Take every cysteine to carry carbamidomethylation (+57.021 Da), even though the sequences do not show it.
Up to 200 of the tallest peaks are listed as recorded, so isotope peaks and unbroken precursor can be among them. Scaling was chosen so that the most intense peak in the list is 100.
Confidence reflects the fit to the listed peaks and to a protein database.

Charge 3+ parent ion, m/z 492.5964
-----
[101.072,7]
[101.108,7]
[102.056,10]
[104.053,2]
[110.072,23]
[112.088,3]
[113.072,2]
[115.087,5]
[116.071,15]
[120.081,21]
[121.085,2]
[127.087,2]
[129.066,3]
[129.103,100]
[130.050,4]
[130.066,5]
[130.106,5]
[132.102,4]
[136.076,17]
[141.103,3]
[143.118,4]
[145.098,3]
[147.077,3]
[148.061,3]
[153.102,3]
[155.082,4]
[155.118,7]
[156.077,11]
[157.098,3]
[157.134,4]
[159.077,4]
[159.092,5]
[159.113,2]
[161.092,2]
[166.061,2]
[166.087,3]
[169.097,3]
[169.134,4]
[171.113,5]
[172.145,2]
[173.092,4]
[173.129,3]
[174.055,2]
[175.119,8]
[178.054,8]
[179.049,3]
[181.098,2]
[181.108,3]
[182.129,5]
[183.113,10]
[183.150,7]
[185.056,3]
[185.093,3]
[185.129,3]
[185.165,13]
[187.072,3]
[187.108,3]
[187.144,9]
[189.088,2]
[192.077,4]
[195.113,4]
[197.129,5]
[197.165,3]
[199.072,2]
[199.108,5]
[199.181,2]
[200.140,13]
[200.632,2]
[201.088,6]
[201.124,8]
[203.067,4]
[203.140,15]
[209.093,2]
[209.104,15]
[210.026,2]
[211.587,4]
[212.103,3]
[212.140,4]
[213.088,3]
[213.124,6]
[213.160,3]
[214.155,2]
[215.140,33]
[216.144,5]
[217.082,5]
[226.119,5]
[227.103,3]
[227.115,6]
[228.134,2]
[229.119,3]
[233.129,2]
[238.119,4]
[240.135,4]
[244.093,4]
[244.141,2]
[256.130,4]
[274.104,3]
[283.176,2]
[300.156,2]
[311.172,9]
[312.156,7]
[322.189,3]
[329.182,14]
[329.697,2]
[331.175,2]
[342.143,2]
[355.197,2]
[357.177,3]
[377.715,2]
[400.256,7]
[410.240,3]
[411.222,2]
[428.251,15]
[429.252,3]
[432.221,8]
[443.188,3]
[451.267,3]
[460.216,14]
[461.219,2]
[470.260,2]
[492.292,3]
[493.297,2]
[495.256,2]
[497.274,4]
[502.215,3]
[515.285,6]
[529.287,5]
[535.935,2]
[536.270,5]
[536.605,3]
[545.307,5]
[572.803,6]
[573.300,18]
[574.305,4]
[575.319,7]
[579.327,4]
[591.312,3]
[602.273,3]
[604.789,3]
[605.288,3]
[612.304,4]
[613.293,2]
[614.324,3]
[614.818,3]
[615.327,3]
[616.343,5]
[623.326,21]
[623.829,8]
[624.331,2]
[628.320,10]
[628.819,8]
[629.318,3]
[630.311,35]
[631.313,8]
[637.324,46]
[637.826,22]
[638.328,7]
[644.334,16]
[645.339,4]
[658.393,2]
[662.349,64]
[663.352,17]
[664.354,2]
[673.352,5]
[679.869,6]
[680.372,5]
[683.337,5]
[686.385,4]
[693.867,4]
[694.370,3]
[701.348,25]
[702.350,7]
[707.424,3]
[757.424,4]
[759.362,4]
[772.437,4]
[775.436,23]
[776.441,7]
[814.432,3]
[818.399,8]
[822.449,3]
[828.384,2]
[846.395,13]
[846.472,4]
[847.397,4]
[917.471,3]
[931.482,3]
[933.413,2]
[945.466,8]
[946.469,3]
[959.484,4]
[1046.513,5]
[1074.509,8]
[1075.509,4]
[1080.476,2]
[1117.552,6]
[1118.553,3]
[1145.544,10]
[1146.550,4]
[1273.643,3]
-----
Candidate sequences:
- KAEVSDALSRSELA 99%
Calculated monoisotopic mass: 1474.7627 Da
Error: +3.1 ppm
Bond coverage: 12 of 13
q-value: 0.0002
Precursor neutral mass: 1474.767 Da
Residues whose order the peaks leave open: K1-A2
Interpreted peaks: 101.108 a1; 102.056 imm E; 112.088 imm R-NH3; 172.145 a2; 182.129 b2-H2O; 183.113 b2-NH3; 185.129 y2-H2O; 200.140 b2; 203.140 y2; 274.104 int. SDA; 300.156 int. AEV; 311.172 b3-H2O; 312.156 b3-NH3; 329.182 b3; 331.175 int. SRS; 400.256 a4; 410.240 b4-H2O; 411.222 b4-NH3; 428.251 b4; 429.252 b4 isotope; 460.216 int. SRSE; 461.219 int. SRSE isotope; 497.274 b5-H2O; 515.285 b5; 529.287 b10++; 572.803 b11++; 575.319 y5; 612.304 b6-H2O; 628.320 b12-H2O++; 628.819 b12-H2O++ isotope; 629.318 b12-H2O++ 2nd isotope; 630.311 b6; 631.313 b6 isotope; 637.324 b12++; 637.826 b12++ isotope; 638.328 b12++ 2nd isotope; 644.334 y6-H2O; 645.339 y6-H2O isotope; 662.349 y6; 663.352 y6 isotope; 664.354 y6 2nd isotope; 673.352 a7; 683.337 b7-H2O; 693.867 b13++; 694.370 b13++ isotope; 701.348 b7; 702.350 b7 isotope; 757.424 y7-H2O; 775.436 y7; 776.441 y7 isotope; 814.432 b8; 846.472 y8; 1273.643 b12

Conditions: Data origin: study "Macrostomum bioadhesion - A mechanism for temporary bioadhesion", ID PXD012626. Species sampled: Macrostomum lignano. Sample conditions: strain: DV1; material: tail tissue; extract: deglycosylated. The digestion used Lys-N. Setup: Q Exactive, HCD.